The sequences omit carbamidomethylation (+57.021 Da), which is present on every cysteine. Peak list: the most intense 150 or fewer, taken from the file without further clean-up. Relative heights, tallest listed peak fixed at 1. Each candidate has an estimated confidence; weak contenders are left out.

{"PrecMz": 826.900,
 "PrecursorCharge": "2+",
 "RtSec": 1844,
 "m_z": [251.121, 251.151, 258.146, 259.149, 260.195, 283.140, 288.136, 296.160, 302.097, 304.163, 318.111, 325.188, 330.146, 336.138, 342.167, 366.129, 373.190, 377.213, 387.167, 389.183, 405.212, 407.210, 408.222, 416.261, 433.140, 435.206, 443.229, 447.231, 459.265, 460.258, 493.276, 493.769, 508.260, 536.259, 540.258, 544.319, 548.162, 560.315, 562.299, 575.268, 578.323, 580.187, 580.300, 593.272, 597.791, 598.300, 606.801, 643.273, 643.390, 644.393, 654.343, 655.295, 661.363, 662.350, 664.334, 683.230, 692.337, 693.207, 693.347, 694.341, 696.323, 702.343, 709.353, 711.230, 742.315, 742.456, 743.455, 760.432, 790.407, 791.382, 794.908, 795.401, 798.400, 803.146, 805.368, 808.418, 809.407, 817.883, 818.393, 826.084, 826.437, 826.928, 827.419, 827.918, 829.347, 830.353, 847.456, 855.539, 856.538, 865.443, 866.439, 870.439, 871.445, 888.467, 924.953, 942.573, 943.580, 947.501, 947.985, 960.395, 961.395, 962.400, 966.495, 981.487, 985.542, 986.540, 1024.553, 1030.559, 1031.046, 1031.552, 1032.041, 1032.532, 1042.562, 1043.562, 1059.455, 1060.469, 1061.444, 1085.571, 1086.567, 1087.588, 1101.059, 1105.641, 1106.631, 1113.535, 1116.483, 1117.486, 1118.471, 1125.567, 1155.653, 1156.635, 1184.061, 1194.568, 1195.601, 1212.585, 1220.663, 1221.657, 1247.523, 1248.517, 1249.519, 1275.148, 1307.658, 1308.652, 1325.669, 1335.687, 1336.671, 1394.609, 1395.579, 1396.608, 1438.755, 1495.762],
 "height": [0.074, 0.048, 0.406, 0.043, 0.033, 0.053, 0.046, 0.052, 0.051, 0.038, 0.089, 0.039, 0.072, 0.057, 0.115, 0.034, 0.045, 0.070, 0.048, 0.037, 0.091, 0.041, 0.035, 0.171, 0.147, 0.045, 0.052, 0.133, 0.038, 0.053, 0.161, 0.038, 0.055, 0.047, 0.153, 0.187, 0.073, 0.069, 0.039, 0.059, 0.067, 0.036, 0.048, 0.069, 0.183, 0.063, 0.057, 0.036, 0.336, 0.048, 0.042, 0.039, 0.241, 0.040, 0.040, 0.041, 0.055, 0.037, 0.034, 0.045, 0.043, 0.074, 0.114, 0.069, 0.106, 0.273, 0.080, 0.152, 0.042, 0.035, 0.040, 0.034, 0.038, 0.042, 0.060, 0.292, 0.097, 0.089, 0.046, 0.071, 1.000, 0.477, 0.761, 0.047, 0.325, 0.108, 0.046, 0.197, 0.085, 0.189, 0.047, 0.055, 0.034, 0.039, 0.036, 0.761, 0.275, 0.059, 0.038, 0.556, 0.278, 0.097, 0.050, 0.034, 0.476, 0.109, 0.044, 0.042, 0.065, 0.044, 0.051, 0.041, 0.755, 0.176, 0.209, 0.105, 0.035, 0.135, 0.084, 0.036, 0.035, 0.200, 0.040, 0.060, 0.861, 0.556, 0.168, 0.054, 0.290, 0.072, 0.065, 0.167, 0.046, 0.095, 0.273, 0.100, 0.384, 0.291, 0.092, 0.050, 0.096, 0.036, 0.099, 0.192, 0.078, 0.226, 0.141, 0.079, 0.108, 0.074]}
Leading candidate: MGEDN(+0.98)YSLVVQGLAR (very high, 99%)
Elemental formula: C70H113N19O25S
Backbone bonds with an ion: 9 of 14
Neutral mass: 1651.785 Da
Identified fragments: y4 at 416.261, y5 at 544.319, y6 at 643.390, y7 at 742.456, y8 at 855.539, y9 at 942.573, y10 at 1105.641, y11 at 1220.663, y12 at 1335.687, b3 at 318.111, b4 at 433.140, b5 at 548.162, b6 at 711.230, a6 at 683.230, GED internal at 302.097, N(+0.98)YS internal at 366.129, y6 M+1 at 644.393, y7 M+1 at 743.455, y8 M+1 at 856.538, y9 M+1 at 943.580, y11 M+1 at 1221.657

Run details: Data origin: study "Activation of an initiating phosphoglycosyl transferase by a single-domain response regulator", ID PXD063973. The sample material stems from Myxococcus xanthus DK 1622. The digesting enzyme was trypsin. Spectra were acquired by HCD fragmentation; the instrument was Orbitrap Exploris 480.